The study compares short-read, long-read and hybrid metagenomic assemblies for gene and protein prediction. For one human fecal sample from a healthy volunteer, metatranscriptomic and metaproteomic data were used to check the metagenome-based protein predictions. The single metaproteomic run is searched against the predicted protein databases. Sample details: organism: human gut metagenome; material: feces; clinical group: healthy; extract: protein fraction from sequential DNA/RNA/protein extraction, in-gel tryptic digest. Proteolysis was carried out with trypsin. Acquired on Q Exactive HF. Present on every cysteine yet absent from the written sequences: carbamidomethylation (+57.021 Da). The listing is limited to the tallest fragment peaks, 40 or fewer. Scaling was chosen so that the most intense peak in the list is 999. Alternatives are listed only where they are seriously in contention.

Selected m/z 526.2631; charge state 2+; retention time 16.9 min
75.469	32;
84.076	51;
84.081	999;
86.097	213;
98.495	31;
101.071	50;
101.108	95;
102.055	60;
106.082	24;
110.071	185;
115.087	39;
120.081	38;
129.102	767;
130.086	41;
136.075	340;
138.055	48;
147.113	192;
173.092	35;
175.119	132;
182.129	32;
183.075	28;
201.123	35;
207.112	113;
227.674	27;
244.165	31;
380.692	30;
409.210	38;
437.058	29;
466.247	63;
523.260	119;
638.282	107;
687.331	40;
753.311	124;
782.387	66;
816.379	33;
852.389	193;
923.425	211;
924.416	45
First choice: KAVDDNFSR, confident, 99%
PTMs: none
Calculated monoisotopic mass: 1050.5094 Da
Mass error: +2.1 ppm
Explained intensity: 43%
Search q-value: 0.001
Neutral mass: 1050.512 Da
Stretches of unproven order: N6-S8
Fragment ions: 84.08 is imm. K-NH3; 923.43 is y8; 852.39 is y7; 175.12 is y1; 753.31 is y6; 523.26 is y4; 638.28 is y5; 101.11 is a1; 120.08 is imm. F; 182.13 is b2-H2O